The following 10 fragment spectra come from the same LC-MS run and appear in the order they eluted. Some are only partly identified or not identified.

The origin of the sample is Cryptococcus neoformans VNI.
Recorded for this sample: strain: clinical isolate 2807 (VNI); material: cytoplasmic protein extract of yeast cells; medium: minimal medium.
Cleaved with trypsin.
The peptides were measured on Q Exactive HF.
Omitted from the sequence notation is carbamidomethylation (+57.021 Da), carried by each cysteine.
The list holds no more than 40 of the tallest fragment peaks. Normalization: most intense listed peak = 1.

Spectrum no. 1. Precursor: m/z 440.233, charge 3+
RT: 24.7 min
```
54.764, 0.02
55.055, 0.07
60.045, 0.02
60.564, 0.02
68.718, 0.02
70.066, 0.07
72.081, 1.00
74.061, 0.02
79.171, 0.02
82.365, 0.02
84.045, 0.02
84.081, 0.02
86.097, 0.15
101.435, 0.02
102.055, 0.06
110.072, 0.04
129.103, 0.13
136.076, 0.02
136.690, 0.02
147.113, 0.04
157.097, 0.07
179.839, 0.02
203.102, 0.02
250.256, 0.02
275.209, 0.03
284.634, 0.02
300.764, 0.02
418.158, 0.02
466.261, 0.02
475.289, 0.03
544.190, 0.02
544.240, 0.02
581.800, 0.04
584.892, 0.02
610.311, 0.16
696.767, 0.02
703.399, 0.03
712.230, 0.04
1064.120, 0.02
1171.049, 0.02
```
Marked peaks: 147.113 = y_1; 74.061 = y_1^2+; 275.209 = y_2; 475.289 = y_4; 703.399 = y_6; 466.261 = y_8^2+; 581.800 = y_11^2+; 610.311 = y_12^2+; 157.097 = b_2; 129.103 = a_2; 60.045 = imm. S; 72.081 = imm. V; 84.045 = imm. E-H2O; 84.081 = imm. K-NH3; 102.055 = imm. E
First choice: VGGSSEVEVGE(me)KK - 0.85
Chemical formula: C55H95N15O22
Monoisotopic mass: 1317.6776 Da
Bond coverage: 7 of 12
Species: Cryptococcus neoformans
Order not fixed by the main ion series: G3-S5, E6-V7, E8-V9, G10-E11

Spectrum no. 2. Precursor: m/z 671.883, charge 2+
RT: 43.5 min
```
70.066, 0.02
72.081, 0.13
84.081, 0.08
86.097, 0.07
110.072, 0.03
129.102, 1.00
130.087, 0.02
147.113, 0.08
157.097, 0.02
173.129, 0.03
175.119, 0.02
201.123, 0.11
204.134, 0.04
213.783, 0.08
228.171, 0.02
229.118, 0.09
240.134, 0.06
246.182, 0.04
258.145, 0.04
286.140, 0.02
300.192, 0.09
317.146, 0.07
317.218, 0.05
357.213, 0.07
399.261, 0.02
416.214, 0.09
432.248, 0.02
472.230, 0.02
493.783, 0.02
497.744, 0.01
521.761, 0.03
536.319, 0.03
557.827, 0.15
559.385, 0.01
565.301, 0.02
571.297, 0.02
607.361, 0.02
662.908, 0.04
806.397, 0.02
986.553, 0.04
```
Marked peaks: 147.113 = y_1; 246.182 = y_2; 559.385 = y_5; 986.553 = y_10; 493.783 = y_10^2+; 557.827 = y_11^2+; 229.118 = b_2; 357.213 = b_3; 129.102 = y_1-H2O; 130.087 = y_1-NH3; 228.171 = y_2-H2O; 201.123 = a_2; 286.140 = internal GDL; 300.192 = internal SIV; 70.066 = imm. P; 72.081 = imm. V; 84.081 = imm. K-NH3; 86.097 = imm. L/I
First choice: VEKPASGDLSIVK - 0.80

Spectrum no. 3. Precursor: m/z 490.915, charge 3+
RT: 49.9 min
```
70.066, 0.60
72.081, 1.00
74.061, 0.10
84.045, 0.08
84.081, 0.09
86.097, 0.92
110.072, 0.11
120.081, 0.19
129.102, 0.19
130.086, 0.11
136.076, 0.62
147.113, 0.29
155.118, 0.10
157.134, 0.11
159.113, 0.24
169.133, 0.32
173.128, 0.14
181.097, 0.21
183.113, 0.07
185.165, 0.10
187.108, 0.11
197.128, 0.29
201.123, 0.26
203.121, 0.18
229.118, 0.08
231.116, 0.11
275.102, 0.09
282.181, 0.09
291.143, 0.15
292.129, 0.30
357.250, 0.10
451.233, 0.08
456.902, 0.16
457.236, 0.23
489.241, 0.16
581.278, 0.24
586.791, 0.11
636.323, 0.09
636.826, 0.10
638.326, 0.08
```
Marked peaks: none made
First choice: none found

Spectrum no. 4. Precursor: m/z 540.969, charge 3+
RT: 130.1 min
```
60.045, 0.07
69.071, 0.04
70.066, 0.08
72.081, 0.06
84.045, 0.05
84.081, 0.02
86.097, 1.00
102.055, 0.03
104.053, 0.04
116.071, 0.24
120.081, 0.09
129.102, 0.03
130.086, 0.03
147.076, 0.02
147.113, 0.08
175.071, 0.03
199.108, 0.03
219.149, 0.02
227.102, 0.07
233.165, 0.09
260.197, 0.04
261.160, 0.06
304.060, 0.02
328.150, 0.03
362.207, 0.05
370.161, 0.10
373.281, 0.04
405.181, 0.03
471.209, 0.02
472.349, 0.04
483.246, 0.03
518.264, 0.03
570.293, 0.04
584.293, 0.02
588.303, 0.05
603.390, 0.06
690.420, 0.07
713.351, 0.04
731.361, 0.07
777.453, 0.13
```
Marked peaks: 147.113 = y_1; 260.197 = y_2; 373.281 = y_3; 472.349 = y_4; 603.390 = y_5; 690.420 = y_6; 777.453 = y_7; 261.160 = b_2; 362.207 = b_3; 588.303 = b_5; 731.361 = b_6; 129.102 = y_1-H2O; 130.086 = y_1-NH3; 570.293 = b_5-H2O; 713.351 = b_6-H2O; 233.165 = a_2; 147.076 = internal SS-CO; 175.071 = internal SS; 199.108 = internal TP; 227.102 = internal PE; 328.150 = internal TPE; 370.161 = internal PEE(me); 405.181 = internal SSMV; 471.209 = internal TPEE(me); 483.246 = internal PEE(me)I; 60.045 = imm. S; 70.066 = imm. P; 72.081 = imm. V; 84.045 = imm. E-H2O; 84.081 = imm. K-NH3; 86.097 = imm. L/I; 102.055 = imm. E; 104.053 = imm. M; 120.081 = imm. F
First choice: IFTPEE(me)ISSMVLIK - 0.85
Chemical formula: C75H125N15O22S
Monoisotopic mass: 1619.8844 Da
Bond coverage: 11 of 13
Species: Cryptococcus neoformans
Order not fixed by the main ion series: I1-F2, P4-E5

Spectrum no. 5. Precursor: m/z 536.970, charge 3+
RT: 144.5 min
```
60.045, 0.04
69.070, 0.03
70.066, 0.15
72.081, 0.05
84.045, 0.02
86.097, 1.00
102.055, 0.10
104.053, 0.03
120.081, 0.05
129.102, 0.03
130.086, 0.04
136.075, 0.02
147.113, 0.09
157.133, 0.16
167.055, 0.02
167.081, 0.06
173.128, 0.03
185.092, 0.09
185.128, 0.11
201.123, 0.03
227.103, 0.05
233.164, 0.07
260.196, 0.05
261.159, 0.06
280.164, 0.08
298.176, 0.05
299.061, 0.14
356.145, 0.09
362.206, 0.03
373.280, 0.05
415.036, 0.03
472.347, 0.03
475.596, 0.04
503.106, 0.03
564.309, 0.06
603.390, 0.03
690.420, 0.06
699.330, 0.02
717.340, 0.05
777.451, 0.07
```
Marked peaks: 147.113 = y_1; 260.196 = y_2; 373.280 = y_3; 564.309 = y_9^2+; 475.596 = y_12^3+; 185.128 = b_2; 129.102 = y_1-H2O; 130.086 = y_1-NH3; 157.133 = a_2; 167.081 = internal PS-H2O; 173.128 = internal SI-CO; 185.092 = internal PS; 201.123 = internal SI; 227.103 = internal PE; 280.164 = internal PSI-H2O; 298.176 = internal PSI; 60.045 = imm. S; 70.066 = imm. P; 84.045 = imm. E-H2O; 86.097 = imm. L/I; 102.055 = imm. E; 136.075 = imm. Y
First choice: LAPSIPEDLYHLIK - 0.55

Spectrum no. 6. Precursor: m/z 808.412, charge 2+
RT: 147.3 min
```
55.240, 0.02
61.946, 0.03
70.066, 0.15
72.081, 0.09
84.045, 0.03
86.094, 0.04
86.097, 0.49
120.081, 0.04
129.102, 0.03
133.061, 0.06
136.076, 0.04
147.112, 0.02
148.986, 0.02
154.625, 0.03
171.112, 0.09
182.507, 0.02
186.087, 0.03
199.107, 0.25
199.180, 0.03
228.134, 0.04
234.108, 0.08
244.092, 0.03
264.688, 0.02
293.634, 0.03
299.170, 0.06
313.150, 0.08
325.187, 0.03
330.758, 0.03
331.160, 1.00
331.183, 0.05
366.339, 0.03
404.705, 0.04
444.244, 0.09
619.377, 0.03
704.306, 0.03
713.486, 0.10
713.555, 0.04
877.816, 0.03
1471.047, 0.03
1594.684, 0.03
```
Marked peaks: 133.061 = y_1; 234.108 = y_2; 331.160 = y_3; 444.244 = y_4; 704.306 = b_6; 313.150 = y_3-H2O; 171.112 = internal PT-CO; 199.107 = internal PT; 228.134 = internal LN; 325.187 = internal NLP; 70.066 = imm. P; 84.045 = imm. Q-NH3; 86.097 = imm. L/I; 120.081 = imm. F
First choice: CPFDAIQILNLPTN - 0.80

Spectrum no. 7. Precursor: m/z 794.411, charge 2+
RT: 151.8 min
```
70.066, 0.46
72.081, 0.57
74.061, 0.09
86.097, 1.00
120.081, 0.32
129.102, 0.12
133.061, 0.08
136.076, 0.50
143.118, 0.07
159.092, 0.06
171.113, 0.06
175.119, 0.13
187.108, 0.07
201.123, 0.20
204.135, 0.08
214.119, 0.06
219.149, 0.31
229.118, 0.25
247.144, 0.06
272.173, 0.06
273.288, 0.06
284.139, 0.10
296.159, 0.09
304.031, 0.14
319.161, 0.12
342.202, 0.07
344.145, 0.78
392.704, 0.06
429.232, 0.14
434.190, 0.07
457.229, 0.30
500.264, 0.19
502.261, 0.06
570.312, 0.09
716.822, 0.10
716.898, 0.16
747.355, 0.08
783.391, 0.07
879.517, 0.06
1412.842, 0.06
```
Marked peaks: 204.135 = y_2; 319.161 = y_3; 434.190 = y_4; 747.355 = y_7; 229.118 = b_2; 344.145 = b_3; 457.229 = b_4; 570.312 = b_5; 129.102 = y_1-H2O; 187.108 = y_2-NH3; 201.123 = a_2; 429.232 = a_4; 342.202 = internal LDI; 86.097 = imm. L/I
First choice: DLDILASLEALDN(deam)GK - 0.98
Chemical formula: C68H114N16O27
Monoisotopic mass: 1586.8039 Da
Bond coverage: 8 of 14
Species: Cryptococcus neoformans
Order not fixed by the main ion series: D1-L2, A6-L8, E9-L11, G14-K15

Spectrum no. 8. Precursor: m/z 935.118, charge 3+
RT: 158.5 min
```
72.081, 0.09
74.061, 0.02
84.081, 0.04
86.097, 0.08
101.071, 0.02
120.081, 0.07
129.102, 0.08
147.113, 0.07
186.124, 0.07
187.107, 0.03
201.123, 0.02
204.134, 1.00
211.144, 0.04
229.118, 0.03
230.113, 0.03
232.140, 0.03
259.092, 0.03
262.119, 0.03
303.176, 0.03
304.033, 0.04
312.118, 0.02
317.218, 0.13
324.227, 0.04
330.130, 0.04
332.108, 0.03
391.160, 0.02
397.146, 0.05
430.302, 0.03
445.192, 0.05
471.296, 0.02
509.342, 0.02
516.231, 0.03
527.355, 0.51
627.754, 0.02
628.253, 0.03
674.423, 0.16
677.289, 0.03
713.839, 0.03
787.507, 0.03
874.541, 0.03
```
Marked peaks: 147.113 = y_1; 74.061 = y_1^2+; 204.134 = y_2; 317.218 = y_3; 430.302 = y_4; 527.355 = y_5; 674.423 = y_6; 787.507 = y_7; 874.541 = y_8; 397.146 = b_4; 391.160 = b_8^2+; 129.102 = y_1-H2O; 186.124 = y_2-H2O; 187.107 = y_2-NH3; 627.754 = b_12-H2O^2+; 677.289 = b_13-H2O^2+; 201.123 = internal TV; 211.144 = internal PL; 229.118 = internal VE; 230.113 = internal TQ; 259.092 = internal EE; 262.119 = internal FN; 312.118 = internal EEA-H2O; 324.227 = internal PLI; 330.130 = internal EEA; 471.296 = internal LFPL; 72.081 = imm. V; 84.081 = imm. K-NH3; 86.097 = imm. L/I; 101.071 = imm. Q; 120.081 = imm. F
First choice: N(deam)GHSPSEAFNETVEEATQSLFPLIGK - 0.85
Chemical formula: C123H187N31O44
Monoisotopic mass: 2802.3348 Da
Bond coverage: 10 of 25
Species: Cryptococcus neoformans
Order not fixed by the main ion series: N1-S4, P5-A8, F9-Q18

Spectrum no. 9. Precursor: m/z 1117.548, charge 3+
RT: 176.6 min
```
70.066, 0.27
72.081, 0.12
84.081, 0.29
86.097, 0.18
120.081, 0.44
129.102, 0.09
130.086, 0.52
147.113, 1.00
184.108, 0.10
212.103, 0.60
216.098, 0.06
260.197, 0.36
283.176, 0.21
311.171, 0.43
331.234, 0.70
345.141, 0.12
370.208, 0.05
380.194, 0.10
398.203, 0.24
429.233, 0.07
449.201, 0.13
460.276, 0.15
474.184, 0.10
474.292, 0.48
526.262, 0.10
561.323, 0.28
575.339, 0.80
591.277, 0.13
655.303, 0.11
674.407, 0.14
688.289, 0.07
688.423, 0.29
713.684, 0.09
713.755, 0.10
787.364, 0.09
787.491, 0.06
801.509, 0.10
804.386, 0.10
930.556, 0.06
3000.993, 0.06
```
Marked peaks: 147.113 = y_1; 260.197 = y_2; 331.234 = y_3; 474.292 = y_4; 575.339 = y_5; 688.423 = y_6; 801.509 = y_7; 930.556 = y_8; 449.201 = b_4; 591.277 = b_6; 804.386 = b_8; 129.102 = y_1-H2O; 130.086 = y_1-NH3; 688.289 = b_7-NH3; 787.364 = b_8-NH3; 184.108 = internal PN-CO; 212.103 = internal PN; 216.098 = internal SGA; 311.171 = internal PNV; 345.141 = internal SGAE; 398.203 = internal PNVS; 429.233 = internal LTE(me)A; 526.262 = internal PNVSGA; 70.066 = imm. P; 72.081 = imm. V; 84.081 = imm. K-NH3; 86.097 = imm. L/I; 120.081 = imm. F
First choice: YGIDAANVGDEGGFAPNVSGAEESLELLTE(me)AIK - 0.20; or YGIDAANVGDEGGFAPNVSGAEESLE(me)LLTEAIK - 0.15
The peaks do not settle the modification site.

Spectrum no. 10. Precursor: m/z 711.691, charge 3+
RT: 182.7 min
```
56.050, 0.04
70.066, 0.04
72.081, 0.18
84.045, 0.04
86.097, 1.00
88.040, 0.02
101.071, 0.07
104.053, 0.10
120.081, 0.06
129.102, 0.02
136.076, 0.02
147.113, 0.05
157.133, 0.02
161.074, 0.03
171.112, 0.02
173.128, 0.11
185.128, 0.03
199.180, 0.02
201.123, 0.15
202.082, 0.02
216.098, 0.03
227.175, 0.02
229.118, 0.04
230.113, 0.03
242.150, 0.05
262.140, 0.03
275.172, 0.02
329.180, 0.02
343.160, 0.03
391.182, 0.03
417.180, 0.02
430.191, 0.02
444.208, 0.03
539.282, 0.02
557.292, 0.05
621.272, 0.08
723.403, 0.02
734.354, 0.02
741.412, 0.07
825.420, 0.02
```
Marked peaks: 147.113 = y_1; 262.140 = y_2; 391.182 = y_3; 621.272 = y_5; 734.354 = y_6; 201.123 = b_2; 329.180 = b_3; 444.208 = b_4; 557.292 = b_5; 741.412 = b_7; 129.102 = y_1-H2O; 539.282 = b_5-H2O; 723.403 = b_7-H2O; 173.128 = a_2; 157.133 = internal IA-CO; 171.112 = internal LG; 185.128 = internal IA; 199.180 = internal II-CO; 227.175 = internal II; 229.118 = internal DI; 242.150 = internal LQ; 417.180 = internal LGMD; 84.045 = imm. E-H2O; 86.097 = imm. L/I; 88.040 = imm. D; 101.071 = imm. Q; 104.053 = imm. M
First choice: SLQDIIAILGMDELSE(me)EDK - 0.80; or SLQDIIAILGMDELSEE(me)DK - 0.05
The peaks do not settle the modification site.
Species: Cryptococcus neoformans